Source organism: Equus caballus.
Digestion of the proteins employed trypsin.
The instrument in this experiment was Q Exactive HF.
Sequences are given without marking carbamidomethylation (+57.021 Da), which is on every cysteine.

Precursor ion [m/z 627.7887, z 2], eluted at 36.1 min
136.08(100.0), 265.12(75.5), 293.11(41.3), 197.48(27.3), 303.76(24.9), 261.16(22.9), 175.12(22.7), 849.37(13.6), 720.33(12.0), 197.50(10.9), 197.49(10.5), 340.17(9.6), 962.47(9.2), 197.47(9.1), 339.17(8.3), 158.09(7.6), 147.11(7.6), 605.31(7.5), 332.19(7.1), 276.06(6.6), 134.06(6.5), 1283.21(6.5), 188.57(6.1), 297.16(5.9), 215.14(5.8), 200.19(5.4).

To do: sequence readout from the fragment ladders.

The precursor sits at m/z 627.7887 with charge 2+, so the neutral mass is 1253.563 Da.

From a start of water plus a proton (19.018), the y ions read from the C-terminal end:
y1 147.11: +128.09 = K
y2 261.16: +114.05 = N
y3 332.19: +71.03 = A
y5 605.31: +273.12 = possibly C(+57.02) + L/I, or S + W
y6 720.33: +115.02 = possibly D
y7 849.37: +129.04 = E
y8 962.47: +113.10 = L/I
Remainder from the last y ion to MH+: 292.10 = possibly E + Y

That gives <292.10>LE<115.02><273.12>ANK; these steps do not settle the rest. I and L are not distinguished.

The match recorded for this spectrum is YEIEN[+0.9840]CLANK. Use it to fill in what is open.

292.10: YE, 292.106 by calculation
115.02: N[+0.9840], 115.027 by calculation
273.12: C[+57.0215]L, 273.115 by calculation
Total: 1253.560 Da calculated, 1253.563 Da from the precursor.

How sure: very high
Fragment annotation:
| m/z | ion |
|---|---|
| 147.11 | y1 |
| 261.16 | y2 |
| 332.19 | y3 |
| 605.31 | y5 |
| 720.33 | y6 |
| 849.37 | y7 |
| 962.47 | y8 |
| 293.11 | b2 |
| 265.12 | a2 |
| 276.06 | internal N[+0.9840]C |
| 136.08 | imm(Y) |